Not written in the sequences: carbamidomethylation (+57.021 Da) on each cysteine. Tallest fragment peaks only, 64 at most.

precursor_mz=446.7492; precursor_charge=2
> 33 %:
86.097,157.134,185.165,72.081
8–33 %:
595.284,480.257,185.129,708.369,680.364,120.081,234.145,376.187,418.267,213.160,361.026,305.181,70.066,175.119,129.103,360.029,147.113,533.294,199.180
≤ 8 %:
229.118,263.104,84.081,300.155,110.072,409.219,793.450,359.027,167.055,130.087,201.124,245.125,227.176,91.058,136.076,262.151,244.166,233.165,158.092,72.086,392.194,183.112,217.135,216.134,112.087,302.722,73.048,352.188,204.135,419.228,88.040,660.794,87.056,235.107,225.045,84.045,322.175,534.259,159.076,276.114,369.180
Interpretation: ALLDAFSR (0.99)
Formula: C40H65N11O12
Precursor error: +2.7 ppm
Explained intensity: 51%
Bonds covered: 6 of 7
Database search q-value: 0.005
Protein: Uncharacterized protein R05D3.9 (R05D3.9/R05D3.10, P34542)
Position in protein: 172-179
Specificity: one end was not made by the enzyme
Residues whose order the peaks leave open: A1-L2
Labelled peaks: 86.097 -> imm. L/I; 88.040 -> imm. D; 112.087 -> imm. R-NH3; 120.081 -> imm. F; 157.134 -> a2; 158.092 -> y1-NH3; 175.119 -> y1; 185.129 -> b2; 199.180 -> LL-CO internal; 201.124 -> LD-CO internal; 227.176 -> LL internal; 229.118 -> LD internal; 235.107 -> FS internal; 245.125 -> y2-NH3; 262.151 -> y2; 300.155 -> LDA internal; 392.194 -> y3-NH3; 409.219 -> y3; 480.257 -> y4; 595.284 -> y5; 708.369 -> y6

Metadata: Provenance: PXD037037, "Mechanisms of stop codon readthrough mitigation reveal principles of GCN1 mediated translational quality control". Species listed for the study: Caenorhabditis elegans and Homo sapiens. Enzyme: trypsin. Peptides were fragmented with HCD and the spectra were recorded on Q Exactive HF.